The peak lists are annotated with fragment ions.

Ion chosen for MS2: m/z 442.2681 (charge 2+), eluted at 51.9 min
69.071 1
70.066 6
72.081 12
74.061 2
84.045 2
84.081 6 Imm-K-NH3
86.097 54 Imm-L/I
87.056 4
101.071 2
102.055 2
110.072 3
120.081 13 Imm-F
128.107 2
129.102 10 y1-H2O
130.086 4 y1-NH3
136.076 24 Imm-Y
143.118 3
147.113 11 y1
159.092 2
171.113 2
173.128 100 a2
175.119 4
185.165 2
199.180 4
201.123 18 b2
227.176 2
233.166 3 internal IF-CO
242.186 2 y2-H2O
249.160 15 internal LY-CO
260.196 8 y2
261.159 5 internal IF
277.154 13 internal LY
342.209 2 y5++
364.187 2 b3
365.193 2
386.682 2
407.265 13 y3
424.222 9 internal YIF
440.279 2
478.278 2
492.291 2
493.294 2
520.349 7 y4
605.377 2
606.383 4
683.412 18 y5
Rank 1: SLYIFLK
Assignment confidence: 98%
Theoretical neutral mass: 882.5215 Da | Intensity explained: 82% | Bonds covered: 5 of 6 | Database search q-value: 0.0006 | Protein match: glutathione transferase (PSYICH_LOCUS5265, A0A9P0GAZ6) | Protein's organism: Psylliodes chrysocephalus | Neutral mass: 882.522 Da | Order not shown by the fragments: S1-L2

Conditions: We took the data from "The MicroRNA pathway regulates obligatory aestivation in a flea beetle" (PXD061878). Source species: Psylliodes chrysocephalus. Recorded for this sample: material: whole body, adult females (pool of 4). Digest: trypsin. Precursors were fragmented using HCD; instrument: Q Exactive.